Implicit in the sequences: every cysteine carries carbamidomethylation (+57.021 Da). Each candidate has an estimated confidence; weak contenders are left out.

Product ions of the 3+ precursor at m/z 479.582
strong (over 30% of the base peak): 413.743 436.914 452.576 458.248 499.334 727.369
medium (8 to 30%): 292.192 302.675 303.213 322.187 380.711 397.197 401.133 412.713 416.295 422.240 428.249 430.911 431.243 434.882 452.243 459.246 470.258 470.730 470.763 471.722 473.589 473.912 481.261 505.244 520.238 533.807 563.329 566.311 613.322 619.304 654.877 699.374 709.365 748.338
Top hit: EIRVDGGM(ox)M(ox)LKR (confidence 90%)
Chemical formula: C58H105N19O19S2 | Calculated mass: 1435.7276 Da | Explained intensity: 41% | Bonds covered: 5 of 11 | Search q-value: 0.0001
Matched peaks:
- y2, 303.213
- y3, 416.295
- y4, 563.329
- y7^2+, 412.713
- b5, 613.322
- b7, 727.369
- y4-64, 499.334
- y7-64^2+, 380.711
- b7-18, 709.365
- a7, 699.374
- parent-64^3+, 458.248
- parent-17^3+, 473.912

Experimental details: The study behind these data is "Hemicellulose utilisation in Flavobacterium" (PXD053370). The sample is from Flavobacterium sp. F52. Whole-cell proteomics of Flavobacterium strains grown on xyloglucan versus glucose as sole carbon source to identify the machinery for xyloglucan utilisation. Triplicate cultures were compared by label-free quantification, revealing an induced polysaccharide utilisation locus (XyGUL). Conditions of this sample: strain: DSM2064 (UW101); material: whole cells; medium: minimal A medium with glucose. The sample was digested using trypsin. Data acquired on Orbitrap Fusion.